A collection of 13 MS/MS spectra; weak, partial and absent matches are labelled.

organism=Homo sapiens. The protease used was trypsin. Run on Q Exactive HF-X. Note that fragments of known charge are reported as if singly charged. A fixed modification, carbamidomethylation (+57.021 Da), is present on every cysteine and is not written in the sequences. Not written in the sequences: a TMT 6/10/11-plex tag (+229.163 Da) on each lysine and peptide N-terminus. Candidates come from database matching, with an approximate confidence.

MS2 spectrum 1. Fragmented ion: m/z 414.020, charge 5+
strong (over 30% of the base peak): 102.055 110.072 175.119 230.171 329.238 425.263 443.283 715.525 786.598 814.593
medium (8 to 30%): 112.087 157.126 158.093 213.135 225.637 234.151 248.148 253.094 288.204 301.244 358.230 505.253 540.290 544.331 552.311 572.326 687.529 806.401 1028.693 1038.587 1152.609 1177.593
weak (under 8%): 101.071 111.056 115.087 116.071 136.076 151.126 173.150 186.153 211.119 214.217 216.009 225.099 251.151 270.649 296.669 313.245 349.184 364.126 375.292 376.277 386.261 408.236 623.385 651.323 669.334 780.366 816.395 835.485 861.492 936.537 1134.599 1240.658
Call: QHGVTHSGARPFQCVR, probable
Ions assigned:
  101.071 imm. Q
  110.072 imm. H
  112.087 imm. R-NH3
  158.093 y1-NH3
  175.119 y1
  230.171 whole tag
  248.148 b2++
  358.230 b1
  552.311 b3
  806.401 y6
  1177.593 y10

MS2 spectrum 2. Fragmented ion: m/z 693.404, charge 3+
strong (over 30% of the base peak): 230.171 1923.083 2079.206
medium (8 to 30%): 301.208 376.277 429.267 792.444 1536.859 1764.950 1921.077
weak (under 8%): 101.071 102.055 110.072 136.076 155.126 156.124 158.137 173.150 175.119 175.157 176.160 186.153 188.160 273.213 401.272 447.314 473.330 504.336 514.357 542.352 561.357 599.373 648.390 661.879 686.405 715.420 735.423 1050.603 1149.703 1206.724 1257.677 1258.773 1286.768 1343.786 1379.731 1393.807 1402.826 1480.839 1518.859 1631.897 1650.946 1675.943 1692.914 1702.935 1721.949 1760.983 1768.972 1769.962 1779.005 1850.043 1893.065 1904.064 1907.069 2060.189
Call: AQLGSWGKGSSGGAK, confident
Ions assigned:
  101.071 imm. Q
  230.171 whole tag
  273.213 a1
  301.208 b1
  376.277 y1
  401.272 a2
  429.267 b2
  447.314 y2
  504.336 y3
  514.357 a3
  542.352 b3
  561.357 y4
  599.373 b4
  648.390 y5
  686.405 b5
  735.423 y6
  792.444 y7
  1149.703 y8
  1206.724 y9
  1258.773 a8
  1286.768 b8
  1343.786 b9
  1518.859 y12-H2O
  1536.859 y12
  1631.897 b13
  1702.935 b14
  1760.983 y14-NH3

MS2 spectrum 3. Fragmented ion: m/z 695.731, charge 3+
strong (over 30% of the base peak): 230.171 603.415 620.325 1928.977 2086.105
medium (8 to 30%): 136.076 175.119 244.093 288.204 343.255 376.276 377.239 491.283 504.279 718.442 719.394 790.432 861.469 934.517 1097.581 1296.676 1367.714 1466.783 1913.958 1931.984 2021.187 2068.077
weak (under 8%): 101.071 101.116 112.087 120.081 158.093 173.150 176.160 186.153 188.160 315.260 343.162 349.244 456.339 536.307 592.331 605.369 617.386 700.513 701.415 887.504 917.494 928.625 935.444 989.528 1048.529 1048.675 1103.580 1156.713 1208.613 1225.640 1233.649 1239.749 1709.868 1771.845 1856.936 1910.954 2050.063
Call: KLVENGGM(+15.99)FVCK, probable
Ions assigned:
  120.081 imm. F
  230.171 whole tag
  376.276 y1
  536.307 y2
  700.513 b2
  928.625 b4
  1156.713 b7
  1239.749 b8-CH4SO

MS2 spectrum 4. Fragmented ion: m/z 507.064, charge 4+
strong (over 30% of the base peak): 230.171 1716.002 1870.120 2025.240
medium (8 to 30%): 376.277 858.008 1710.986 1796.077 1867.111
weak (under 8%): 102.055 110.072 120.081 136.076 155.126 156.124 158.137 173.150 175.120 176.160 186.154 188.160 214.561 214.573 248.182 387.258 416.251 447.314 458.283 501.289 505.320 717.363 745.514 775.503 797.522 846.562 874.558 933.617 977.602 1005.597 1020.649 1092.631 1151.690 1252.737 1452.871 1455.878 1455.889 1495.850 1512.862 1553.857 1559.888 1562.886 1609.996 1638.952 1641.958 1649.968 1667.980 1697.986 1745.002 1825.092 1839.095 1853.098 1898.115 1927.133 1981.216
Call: WKTMSAKEK, probable
Ions assigned:
  102.055 imm. E
  230.171 whole tag
  376.277 y1
  387.258 b2++
  416.251 b1
  505.320 y2
  745.514 a2
  846.562 a3
  874.558 b3
  933.617 y4
  977.602 a4
  1005.597 b4
  1020.649 y5
  1092.631 b5
  1151.690 y6
  1252.737 y7
  1609.996 y8
  1649.968 b8
  2025.240 prec

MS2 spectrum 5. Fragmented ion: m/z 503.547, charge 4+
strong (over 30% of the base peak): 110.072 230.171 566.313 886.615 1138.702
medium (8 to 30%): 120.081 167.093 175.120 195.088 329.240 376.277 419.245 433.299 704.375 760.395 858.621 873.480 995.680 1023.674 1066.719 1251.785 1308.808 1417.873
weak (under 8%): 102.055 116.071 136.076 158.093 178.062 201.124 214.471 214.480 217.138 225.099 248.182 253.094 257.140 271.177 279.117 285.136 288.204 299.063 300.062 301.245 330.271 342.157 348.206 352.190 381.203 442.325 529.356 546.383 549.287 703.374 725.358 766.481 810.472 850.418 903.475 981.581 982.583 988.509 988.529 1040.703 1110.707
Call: VISKHDLGHFMLR, confident
Ions assigned:
  110.072 imm. H
  120.081 imm. F
  158.093 y1-NH3
  167.093 int(GH-CO)
  175.120 y1
  195.088 int(GH)
  201.124 int(IS)
  225.099 int(HD-CO)
  230.171 whole tag
  253.094 int(HD)
  257.140 int(HF-CO)
  271.177 y2-NH3
  279.117 int(FM)
  285.136 int(HF)
  288.204 y2
  301.245 a1
  329.240 b1
  342.157 int(GHF)
  352.190 y5++
  419.245 y3
  442.325 b2
  529.356 b3
  549.287 y4-NH3
  566.313 y4
  703.374 y5
  760.395 y6
  858.621 a4
  873.480 y7
  886.615 b4
  988.509 y8
  995.680 a5
  1023.674 b5
  1110.707 a6
  1138.702 b6
  1251.785 b7
  1308.808 b8

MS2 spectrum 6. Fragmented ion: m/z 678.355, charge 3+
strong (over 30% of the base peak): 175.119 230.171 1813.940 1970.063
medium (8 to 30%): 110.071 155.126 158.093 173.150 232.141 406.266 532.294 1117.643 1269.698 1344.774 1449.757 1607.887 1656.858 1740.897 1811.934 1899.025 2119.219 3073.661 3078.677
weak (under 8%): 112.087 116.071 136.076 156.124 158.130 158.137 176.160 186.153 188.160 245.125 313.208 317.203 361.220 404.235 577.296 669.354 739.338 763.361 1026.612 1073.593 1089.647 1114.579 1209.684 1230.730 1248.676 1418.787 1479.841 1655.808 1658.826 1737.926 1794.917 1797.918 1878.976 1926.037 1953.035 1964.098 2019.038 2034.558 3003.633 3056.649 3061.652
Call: M(+15.99)FNGEKINYTEGR, probable
Ions assigned:
  112.087 imm. R-NH3
  136.076 imm. Y
  158.093 y1-NH3
  175.119 y1
  230.171 whole tag
  232.141 y2
  739.338 y6
  1117.643 b6-CH4SO
  1209.684 y8
  1230.730 b7-CH4SO
  1344.774 b8-CH4SO
  1656.858 y12
  1737.926 b11-CH4SO

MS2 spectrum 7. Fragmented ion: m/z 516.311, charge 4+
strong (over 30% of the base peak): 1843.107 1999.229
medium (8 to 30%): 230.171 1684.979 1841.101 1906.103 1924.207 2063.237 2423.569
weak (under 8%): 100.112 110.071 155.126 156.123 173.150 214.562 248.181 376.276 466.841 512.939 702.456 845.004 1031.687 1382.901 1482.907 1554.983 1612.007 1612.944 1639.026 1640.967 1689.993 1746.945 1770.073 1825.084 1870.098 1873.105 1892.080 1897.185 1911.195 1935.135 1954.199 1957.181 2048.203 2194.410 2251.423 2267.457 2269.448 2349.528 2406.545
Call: M(+15.99)MATYKEKK, possible; else MM(+15.99)ATYKEKK, unlikely
The doubt is over which residue is modified.
Ions assigned, assuming the first:
  230.171 whole tag
  376.276 y1
  1382.901 y5
  1554.983 y7

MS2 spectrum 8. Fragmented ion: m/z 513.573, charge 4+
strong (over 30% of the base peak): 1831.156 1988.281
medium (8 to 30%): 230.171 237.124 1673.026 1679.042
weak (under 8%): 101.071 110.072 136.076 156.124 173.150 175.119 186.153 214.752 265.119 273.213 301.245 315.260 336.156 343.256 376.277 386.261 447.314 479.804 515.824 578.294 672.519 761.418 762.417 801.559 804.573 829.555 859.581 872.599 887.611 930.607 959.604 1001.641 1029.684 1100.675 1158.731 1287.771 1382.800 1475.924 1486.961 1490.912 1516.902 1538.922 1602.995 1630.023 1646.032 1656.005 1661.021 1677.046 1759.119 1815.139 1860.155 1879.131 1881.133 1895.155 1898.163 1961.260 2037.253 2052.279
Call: LKEEAAM(+15.99)KAK, probable
Ions assigned:
  230.171 whole tag
  315.260 a1
  343.256 b1
  376.277 y1
  447.314 y2
  479.804 b4++
  672.519 a2
  801.559 a3
  804.573 y3
  829.555 b3
  887.611 y4-CH4SO
  1029.684 y6-CH4SO
  1100.675 b6
  1158.731 y7-CH4SO
  1287.771 y8-CH4SO

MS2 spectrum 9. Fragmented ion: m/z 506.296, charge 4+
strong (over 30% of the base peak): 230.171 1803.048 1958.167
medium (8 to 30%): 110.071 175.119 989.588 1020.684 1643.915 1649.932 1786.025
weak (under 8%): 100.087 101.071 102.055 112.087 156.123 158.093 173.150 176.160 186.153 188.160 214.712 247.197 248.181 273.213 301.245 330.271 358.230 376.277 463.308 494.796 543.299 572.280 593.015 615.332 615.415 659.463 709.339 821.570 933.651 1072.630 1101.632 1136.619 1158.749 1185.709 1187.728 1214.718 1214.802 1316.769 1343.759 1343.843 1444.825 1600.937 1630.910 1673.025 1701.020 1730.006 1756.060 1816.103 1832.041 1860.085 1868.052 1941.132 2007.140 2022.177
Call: QQEEKIEKM(+15.99)R, probable
Ions assigned:
  101.071 imm. Q
  102.055 imm. E
  112.087 imm. R-NH3
  158.093 y1-NH3
  175.119 y1
  230.171 whole tag
  358.230 b1
  615.332 b3
  615.415 y3-CH4SO
  1101.632 b5
  1214.718 b6
  1214.802 y6-CH4SO
  1343.759 b7
  1343.843 y7-CH4SO
  1600.937 y9-CH4SO
  1673.025 a8
  1701.020 b8
  2022.177 prec

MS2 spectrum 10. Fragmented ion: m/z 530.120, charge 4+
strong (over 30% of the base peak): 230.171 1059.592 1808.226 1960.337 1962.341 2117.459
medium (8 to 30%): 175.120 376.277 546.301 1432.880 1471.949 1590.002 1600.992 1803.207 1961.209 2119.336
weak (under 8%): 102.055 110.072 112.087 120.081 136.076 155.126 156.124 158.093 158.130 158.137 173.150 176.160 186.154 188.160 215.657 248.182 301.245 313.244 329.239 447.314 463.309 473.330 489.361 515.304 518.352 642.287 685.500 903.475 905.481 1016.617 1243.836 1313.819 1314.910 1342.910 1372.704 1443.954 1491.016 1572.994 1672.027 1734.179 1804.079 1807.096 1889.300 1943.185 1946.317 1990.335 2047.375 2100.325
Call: VKMLKKPK, probable
Ions assigned:
  230.171 whole tag
  301.245 a1
  329.239 b1
  376.277 y1
  473.330 y2
  2117.459 prec

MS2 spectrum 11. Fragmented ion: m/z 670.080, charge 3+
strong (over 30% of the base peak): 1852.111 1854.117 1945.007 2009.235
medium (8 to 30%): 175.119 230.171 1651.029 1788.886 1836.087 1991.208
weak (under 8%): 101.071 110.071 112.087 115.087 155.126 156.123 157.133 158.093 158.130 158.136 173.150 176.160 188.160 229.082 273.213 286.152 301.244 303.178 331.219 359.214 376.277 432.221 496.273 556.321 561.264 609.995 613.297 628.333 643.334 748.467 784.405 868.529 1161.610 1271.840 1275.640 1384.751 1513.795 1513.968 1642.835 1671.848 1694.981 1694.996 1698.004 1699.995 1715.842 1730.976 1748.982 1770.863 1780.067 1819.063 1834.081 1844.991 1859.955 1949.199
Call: EHLEKKGPQVR, likely; else EHLEKKGPVQR, unlikely
These differ by one swap of neighbours.
Ions assigned, assuming the first:
  101.071 imm. Q
  110.071 imm. H
  112.087 imm. R-NH3
  158.093 y1-NH3
  175.119 y1
  230.171 whole tag
  331.219 a1
  359.214 b1
  496.273 b2
  556.321 y5
  748.467 y9-NH3++

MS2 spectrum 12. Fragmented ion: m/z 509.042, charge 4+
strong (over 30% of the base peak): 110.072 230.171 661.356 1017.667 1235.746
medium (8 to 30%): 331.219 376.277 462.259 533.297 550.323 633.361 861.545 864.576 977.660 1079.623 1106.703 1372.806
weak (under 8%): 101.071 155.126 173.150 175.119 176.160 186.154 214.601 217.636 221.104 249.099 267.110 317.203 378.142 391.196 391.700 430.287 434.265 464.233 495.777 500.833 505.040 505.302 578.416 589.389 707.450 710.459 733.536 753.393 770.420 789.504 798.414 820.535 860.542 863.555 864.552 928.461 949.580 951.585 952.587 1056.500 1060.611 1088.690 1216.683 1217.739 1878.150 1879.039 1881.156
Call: TMAQHEELMKK, confident
Ions assigned:
  101.071 imm. Q
  110.072 imm. H
  230.171 whole tag
  249.099 int(HE-H2O)
  267.110 int(HE)
  331.219 b1
  376.277 y1
  391.196 b5-NH3++
  434.265 a2
  462.259 b2
  464.233 b6++
  505.302 a3
  533.297 b3
  633.361 a4
  661.356 b4
  733.536 y2
  770.420 a5
  798.414 b5
  864.576 y3
  977.660 y4
  1056.500 b7
  1088.690 y5-H2O
  1106.703 y5
  1217.739 y6-H2O
  1235.746 y6
  1372.806 y7

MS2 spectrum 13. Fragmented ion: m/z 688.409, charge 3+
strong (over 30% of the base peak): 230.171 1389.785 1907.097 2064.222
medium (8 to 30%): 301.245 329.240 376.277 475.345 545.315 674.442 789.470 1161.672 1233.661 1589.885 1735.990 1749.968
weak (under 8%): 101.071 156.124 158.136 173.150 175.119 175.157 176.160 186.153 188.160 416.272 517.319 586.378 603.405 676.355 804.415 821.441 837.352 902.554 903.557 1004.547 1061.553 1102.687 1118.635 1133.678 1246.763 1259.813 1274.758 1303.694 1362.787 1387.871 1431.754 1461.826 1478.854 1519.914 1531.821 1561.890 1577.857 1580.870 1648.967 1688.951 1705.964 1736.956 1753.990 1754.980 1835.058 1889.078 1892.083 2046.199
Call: VSEMQKLDAQVK, confident
Ions assigned:
  101.071 imm. Q
  230.171 whole tag
  301.245 a1
  329.240 b1
  376.277 y1
  416.272 b2
  475.345 y2
  517.319 a3
  545.315 b3
  586.378 y3-NH3
  603.405 y3
  674.442 y4
  676.355 b4
  789.470 y5
  804.415 b5
  902.554 y6
  1133.678 a6
  1161.672 b6
  1246.763 a7
  1259.813 y7
  1274.758 b7
  1387.871 y8
  1389.785 b8